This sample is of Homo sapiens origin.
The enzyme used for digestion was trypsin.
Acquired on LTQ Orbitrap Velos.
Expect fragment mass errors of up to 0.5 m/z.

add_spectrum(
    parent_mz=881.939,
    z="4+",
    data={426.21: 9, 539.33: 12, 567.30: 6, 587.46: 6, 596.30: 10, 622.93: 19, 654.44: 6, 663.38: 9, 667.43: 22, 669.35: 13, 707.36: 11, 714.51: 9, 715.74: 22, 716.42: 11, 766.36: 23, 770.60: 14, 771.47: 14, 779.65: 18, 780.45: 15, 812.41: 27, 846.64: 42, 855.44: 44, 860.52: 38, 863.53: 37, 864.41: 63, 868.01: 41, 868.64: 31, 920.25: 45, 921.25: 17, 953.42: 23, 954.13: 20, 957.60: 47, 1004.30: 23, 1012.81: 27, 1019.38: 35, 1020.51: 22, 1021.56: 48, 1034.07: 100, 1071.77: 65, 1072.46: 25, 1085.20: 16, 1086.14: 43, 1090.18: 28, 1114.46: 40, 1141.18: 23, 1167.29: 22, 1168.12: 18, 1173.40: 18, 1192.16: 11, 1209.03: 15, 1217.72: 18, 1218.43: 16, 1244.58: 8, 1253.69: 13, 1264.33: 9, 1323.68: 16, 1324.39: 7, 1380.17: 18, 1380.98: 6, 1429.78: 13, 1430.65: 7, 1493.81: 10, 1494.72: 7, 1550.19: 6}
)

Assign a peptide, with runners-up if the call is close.
LSTC[Carbamidomethyl]EAEDIATYEQNLQQWHLDLVQLIQR[Label:13C(6)15N(4)], near certain

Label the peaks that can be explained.
426.21 (y3), 539.33 (y4), 667.43 (y5), 766.36 (y6), 1244.58 (y10), 622.93 (y10²⁺), 715.74 (y11²⁺), 957.60 (y15²⁺), 1021.56 (y16²⁺), 1086.14 (y17²⁺), 1218.43 (y19²⁺), 812.41 (y19³⁺), 1253.69 (y20²⁺), 1019.38 (b9), 863.53 (b15²⁺), 920.25 (b16²⁺), 1141.18 (b19²⁺), 1323.68 (b22²⁺), 1380.17 (b23²⁺), 1429.78 (b24²⁺), 1493.81 (b25²⁺), 1550.19 (b26²⁺), 1072.46 (b10-H2O), 1173.40 (b11-H2O), 1020.51 (b9 M+1)

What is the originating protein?
Small ribosomal subunit protein mS27 (MRPS27, Q92552), residues 364 to 392.